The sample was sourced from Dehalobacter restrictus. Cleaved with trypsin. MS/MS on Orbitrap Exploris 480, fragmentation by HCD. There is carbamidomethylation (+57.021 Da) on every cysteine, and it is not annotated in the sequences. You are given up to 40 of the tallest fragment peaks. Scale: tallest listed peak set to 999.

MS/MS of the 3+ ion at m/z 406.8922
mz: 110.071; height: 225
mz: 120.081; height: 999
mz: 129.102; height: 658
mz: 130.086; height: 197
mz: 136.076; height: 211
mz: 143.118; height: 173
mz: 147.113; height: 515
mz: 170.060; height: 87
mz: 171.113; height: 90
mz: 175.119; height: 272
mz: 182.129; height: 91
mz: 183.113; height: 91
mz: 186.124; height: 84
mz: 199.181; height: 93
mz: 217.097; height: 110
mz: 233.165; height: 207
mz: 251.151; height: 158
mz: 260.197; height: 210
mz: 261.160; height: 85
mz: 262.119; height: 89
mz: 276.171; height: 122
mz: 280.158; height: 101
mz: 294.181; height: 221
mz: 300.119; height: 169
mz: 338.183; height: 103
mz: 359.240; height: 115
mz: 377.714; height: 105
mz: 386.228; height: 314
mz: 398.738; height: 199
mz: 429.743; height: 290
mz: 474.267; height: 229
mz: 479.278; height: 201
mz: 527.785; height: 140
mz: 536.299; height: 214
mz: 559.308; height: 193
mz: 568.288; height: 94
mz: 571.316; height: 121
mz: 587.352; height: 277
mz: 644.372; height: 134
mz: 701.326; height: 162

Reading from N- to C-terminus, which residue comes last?
R (arginine).

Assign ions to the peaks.
m/z 175.119: y1
m/z 386.228: y6²⁺
m/z 429.743: y7²⁺
m/z 479.278: y8²⁺
m/z 536.299: y9²⁺
m/z 262.119: b2
m/z 377.714: y6-NH3²⁺
m/z 527.785: y9-NH3²⁺
m/z 120.081: imm. F

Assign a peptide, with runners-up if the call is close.
FNVSPETIRR
Estimated confidence: secure, 99%
Close rivals: nothing close

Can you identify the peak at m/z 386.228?
m/z 386.228 is labelled y6²⁺, which refers to the last 6 residues (PETIRR), charge 2+.

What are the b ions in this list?
b2.